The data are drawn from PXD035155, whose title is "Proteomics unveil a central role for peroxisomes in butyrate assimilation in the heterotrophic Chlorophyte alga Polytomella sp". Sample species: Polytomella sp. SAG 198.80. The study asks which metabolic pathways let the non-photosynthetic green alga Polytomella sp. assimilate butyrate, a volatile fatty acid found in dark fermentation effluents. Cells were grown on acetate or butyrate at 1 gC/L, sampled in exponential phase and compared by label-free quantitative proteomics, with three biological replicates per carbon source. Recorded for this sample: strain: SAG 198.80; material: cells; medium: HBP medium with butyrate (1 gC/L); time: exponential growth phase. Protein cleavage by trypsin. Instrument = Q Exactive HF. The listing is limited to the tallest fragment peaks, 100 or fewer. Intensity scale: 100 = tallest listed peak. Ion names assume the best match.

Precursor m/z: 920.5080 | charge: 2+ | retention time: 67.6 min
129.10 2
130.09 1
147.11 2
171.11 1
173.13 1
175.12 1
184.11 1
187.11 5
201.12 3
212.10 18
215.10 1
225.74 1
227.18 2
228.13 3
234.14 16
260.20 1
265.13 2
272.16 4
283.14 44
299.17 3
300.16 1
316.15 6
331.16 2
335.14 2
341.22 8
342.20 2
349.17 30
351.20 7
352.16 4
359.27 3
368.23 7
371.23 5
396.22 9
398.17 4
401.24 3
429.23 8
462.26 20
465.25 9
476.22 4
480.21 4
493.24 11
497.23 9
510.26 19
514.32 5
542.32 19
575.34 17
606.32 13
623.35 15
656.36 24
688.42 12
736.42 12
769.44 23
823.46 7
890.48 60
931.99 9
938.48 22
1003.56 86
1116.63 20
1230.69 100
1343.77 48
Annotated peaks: 129.10 y1-H2O+ | 130.09 y1-NH3+ | 147.11 y1+ | 173.13 internal LS-CO | 184.11 internal PN-CO | 187.11 a2+ | 201.12 internal LS | 212.10 internal PN | 215.10 b2+ | 227.18 internal IL | 228.13 internal IN | 234.14 y2+ | 283.14 internal PNA | 299.17 internal NAI | 316.15 internal LSD | 331.16 y3-H2O+ | 341.22 internal INI | 342.20 internal DIL | 349.17 y3+ | 396.22 internal PNAI | 429.23 internal ILSD | 462.26 y4+ | 480.21 b5-NH3+ | 497.23 b5+ | 510.26 internal PNAIN | 575.34 y5+ | 623.35 internal PNAINI | 688.42 y6+ | 890.48 y8+ | 1003.56 y9+ | 1116.63 y10+ | 1230.69 y11+ | 1343.77 y12+
Sequences that fit: {"DVPNAINILSDILLN(+0.98)SK": "99%"}
Mods: deamidation on N15; Calculated monoisotopic mass: 1838.9989 Da; Mass error: +1.4 ppm; Bonds covered: 12 of 16; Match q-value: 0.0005; Protein match: mitochondrial processing peptidase (PPAR00522_LOCUS13793, A0A7S0V6E6); Protein positions: 150-166